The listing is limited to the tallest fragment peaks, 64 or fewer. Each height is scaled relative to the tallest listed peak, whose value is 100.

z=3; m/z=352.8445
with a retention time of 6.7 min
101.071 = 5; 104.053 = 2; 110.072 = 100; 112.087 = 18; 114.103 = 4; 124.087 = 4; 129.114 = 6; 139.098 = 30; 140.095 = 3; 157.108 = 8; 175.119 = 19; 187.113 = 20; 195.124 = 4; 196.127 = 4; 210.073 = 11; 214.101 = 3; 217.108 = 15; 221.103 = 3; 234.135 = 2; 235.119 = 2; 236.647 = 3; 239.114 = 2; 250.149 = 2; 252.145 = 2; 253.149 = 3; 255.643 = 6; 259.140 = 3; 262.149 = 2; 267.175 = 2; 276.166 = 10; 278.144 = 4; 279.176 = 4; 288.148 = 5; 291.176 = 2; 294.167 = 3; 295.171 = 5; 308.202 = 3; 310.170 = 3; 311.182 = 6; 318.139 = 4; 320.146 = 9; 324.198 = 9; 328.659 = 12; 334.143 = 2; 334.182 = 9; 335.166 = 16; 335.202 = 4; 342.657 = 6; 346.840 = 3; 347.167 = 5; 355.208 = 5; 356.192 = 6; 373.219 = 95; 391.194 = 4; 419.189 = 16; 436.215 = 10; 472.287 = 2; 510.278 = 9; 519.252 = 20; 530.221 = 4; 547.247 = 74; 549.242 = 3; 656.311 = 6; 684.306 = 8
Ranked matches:
1. RMMQHPTR - very strong
PTMs: none
Matched intensity: 69%
Bonds covered: 6 of 7
Protein match: E3 ubiquitin-protein ligase Arkadia (RNF111, Q6ZNA4)
Location: 760-767
Protein's organism: Homo sapiens
Stretches of unproven order: R1-M2
Peak identities:
101.071 = 5 immonium Q; 104.053 = 2 immonium M; 110.072 = 100 immonium H; 112.087 = 18 immonium R-NH3; 114.103 = 4 unknown; 124.087 = 4 unknown; 129.114 = 6 a1+; 139.098 = 30 unknown; 140.095 = 3 unknown; 157.108 = 8 y1-H2O+; 175.119 = 19 y1+; 187.113 = 20 y3++; 195.124 = 4 unknown; 196.127 = 4 unknown; 210.073 = 11 unknown; 214.101 = 3 unknown; 217.108 = 15 unknown; 221.103 = 3 unknown; 234.135 = 2 unknown; 235.119 = 2 internal HP; 236.647 = 3 unknown; 239.114 = 2 unknown; 250.149 = 2 unknown; 252.145 = 2 unknown; 253.149 = 3 unknown; 255.643 = 6 y4++; 259.140 = 3 y2-NH3+; 262.149 = 2 unknown; 267.175 = 2 unknown; 276.166 = 10 y2+; 278.144 = 4 unknown; 279.176 = 4 unknown; 288.148 = 5 b2+; 291.176 = 2 unknown; 294.167 = 3 unknown; 295.171 = 5 unknown; 308.202 = 3 unknown; 310.170 = 3 unknown; 311.182 = 6 unknown; 318.139 = 4 unknown; 320.146 = 9 unknown; 324.198 = 9 unknown; 328.659 = 12 unknown; 334.143 = 2 b5-NH3++; 334.182 = 9 unknown; 335.166 = 16 unknown; 335.202 = 4 unknown; 342.657 = 6 b5++; 346.840 = 3 parent-H2O+++; 347.167 = 5 parent-NH3+++; 355.208 = 5 y3-H2O+; 356.192 = 6 y3-NH3+; 373.219 = 95 y3+; 391.194 = 4 a3+; 419.189 = 16 b3+; 436.215 = 10 unknown; 472.287 = 2 unknown; 510.278 = 9 y4+; 519.252 = 20 a4+; 530.221 = 4 b4-NH3+; 547.247 = 74 b4+; 549.242 = 3 unknown; 656.311 = 6 a5+; 684.306 = 8 b5+

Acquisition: Derived from Homo sapiens. enzyme=trypsin. For these spectra the fragmentation method was HCD.